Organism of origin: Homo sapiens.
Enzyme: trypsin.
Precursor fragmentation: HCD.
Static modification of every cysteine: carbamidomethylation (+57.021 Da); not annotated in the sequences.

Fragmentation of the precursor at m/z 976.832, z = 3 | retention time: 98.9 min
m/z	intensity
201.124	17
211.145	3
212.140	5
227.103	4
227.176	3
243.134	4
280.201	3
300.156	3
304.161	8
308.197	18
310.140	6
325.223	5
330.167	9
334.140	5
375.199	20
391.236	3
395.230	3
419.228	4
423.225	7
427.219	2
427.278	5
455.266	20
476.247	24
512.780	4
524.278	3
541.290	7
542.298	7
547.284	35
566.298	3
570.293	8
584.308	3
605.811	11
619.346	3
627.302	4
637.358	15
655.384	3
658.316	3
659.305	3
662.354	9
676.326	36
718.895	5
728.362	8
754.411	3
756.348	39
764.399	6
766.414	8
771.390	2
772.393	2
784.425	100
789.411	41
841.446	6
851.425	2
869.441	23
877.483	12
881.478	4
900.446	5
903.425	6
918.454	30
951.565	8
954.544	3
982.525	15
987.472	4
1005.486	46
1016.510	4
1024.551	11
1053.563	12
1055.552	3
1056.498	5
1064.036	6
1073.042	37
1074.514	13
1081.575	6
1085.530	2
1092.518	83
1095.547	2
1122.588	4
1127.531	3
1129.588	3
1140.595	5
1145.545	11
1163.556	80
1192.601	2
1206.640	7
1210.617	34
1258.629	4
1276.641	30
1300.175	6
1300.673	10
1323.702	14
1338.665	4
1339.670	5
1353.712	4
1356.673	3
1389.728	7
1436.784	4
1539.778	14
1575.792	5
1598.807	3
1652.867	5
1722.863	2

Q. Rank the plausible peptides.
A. SLEPPLFPPDLFGELLASSELEATAER 99%

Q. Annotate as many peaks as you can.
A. 201.124 b2; 211.145 internal-PL; 227.103 internal-EP; 227.176 internal-LL; 243.134 internal-LE; 300.156 internal-GEL; 304.161 y2; 308.197 internal-PPL; 310.140 internal-PPD; 330.167 b3; 334.140 internal-FGE; 375.199 y3; 423.225 internal-PPDL; 427.219 b4; 455.266 internal-PPLF; 476.247 y4; 547.284 y5; 570.293 internal-PPDLF; 619.346 b6-H2O; 637.358 b6; 658.316 y6-H2O; 659.305 y6-NH3; 676.326 y6; 766.414 b7-H2O; 784.425 b7; 789.411 y7; 881.478 b8; 900.446 y8-H2O; 918.454 y8; 987.472 y9-H2O; 1005.486 y9; 1064.036 y20-H2O^2; 1073.042 y20^2; 1074.514 y10-H2O; 1092.518 y10; 1145.545 y11-H2O; 1163.556 y11; 1206.640 b11; 1258.629 y12-H2O; 1276.641 y12; 1300.175 y24^2; 1300.673 y24^2+i; 1353.712 b12; 1389.728 y13; 1539.778 b14; 1575.792 y15; 1652.867 b15; 1722.863 y16